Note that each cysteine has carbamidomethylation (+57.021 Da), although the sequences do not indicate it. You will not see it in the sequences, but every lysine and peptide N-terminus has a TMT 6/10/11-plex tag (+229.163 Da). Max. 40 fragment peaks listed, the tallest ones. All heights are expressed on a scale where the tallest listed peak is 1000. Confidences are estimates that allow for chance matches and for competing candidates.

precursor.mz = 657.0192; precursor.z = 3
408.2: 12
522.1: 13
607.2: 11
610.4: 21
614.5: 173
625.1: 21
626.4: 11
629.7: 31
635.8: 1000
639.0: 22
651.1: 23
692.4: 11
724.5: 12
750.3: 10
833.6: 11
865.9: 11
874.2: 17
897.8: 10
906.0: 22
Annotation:
610.4	b(7)++
750.3	y(6)
Candidate: VKEGM[+15.9949]SIVEAM[+15.9949]ER
Match probability: 0.90
Mods: oxidation on M5 and oxidation on M11
Formula: C77[13C]8H147N19[15N]2O27S2
Monoisotopic mass: 1968.0426 Da
Cleavages seen: 1 of 12
Stretches of unproven order: V1-I7, V8-R13

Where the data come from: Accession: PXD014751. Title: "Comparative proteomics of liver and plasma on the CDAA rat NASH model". The analysed material came from Rattus norvegicus. The sample: strain: Han Wistar (RjHan:WI); time: 12 weeks on diet; diet: CDAA and CSAA animals mixed in one TMT plex. Protease for the digest: trypsin. Run on Orbitrap Fusion Lumos, fragmented with CID. Fragments were measured at unit resolution, so match them within 0.5 m/z.